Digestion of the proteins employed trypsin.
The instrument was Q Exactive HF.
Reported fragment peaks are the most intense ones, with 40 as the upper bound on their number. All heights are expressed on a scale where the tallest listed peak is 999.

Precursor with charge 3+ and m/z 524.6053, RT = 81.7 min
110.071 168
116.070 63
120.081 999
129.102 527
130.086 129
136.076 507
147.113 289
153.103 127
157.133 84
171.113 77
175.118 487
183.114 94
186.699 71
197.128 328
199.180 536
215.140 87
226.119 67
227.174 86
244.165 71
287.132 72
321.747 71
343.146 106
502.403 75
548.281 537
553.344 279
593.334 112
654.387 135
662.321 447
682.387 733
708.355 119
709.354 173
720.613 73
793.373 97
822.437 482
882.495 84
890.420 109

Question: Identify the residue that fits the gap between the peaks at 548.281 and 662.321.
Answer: They sit 114.040 apart, and that matches asparagine (N) (residue mass 114.043).

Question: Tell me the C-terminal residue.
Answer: R (arginine).

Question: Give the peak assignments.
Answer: 175.118 = y1 +R; 226.119 = y3^2+ +FE; 548.281 = y4 +P; 662.321 = y5 +N; 793.373 = y6 +M; 890.420 = y7 +P; 708.355 = y12^2+; 553.344 = b5; 682.387 = b6 +E; 287.132 = y2-NH3; 197.128 = internal-PV; 343.146 = internal-PMN; 120.081 = F immonium

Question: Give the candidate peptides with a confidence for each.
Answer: RPVSLEPMNPFER
Conf.: very strong

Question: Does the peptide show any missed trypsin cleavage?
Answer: No site was missed.

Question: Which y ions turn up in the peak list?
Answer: y1, y3, y4, y5, y6, y7 and y12.

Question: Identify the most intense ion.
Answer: The ion observed at m/z 120.081 is F immonium. It represents the immonium ion of phenylalanine.

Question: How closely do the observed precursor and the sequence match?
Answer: The deviation from the calculated m/z of 524.6048 is +0.9 ppm.